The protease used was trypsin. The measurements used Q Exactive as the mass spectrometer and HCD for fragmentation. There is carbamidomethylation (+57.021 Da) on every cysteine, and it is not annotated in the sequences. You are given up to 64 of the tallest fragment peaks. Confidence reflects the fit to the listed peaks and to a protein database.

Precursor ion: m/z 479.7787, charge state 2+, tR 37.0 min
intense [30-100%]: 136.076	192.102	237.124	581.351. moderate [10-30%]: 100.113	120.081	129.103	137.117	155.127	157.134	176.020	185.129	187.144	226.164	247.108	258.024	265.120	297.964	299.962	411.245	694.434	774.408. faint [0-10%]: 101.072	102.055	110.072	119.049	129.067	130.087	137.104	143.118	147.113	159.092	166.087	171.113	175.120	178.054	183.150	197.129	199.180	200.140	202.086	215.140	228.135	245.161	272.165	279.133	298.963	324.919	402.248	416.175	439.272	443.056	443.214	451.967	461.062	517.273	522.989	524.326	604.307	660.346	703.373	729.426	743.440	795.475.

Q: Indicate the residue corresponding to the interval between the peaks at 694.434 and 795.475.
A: A gap of 101.041 fits threonine (T), residue mass 101.048.

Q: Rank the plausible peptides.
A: {"YTIGLGQAK(+8)": "99%"}

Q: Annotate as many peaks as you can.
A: 101.072 (immonium Q) | 136.076 (immonium Y) | 137.117 (y1-H2O) | 155.127 (y1) | 226.164 (y2) | 228.135 (internal GLG) | 237.124 (a2) | 247.108 (b2-H2O) | 265.120 (b2) | 411.245 (y4) | 524.326 (y5) | 581.351 (y6) | 694.434 (y7) | 795.475 (y8)

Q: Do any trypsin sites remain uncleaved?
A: Missed cleavages: none.

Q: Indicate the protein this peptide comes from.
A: Hydroxymethylglutaryl-CoA synthase, cytoplasmic (HMGCS1, Q01581, Homo sapiens), residues 47 to 55.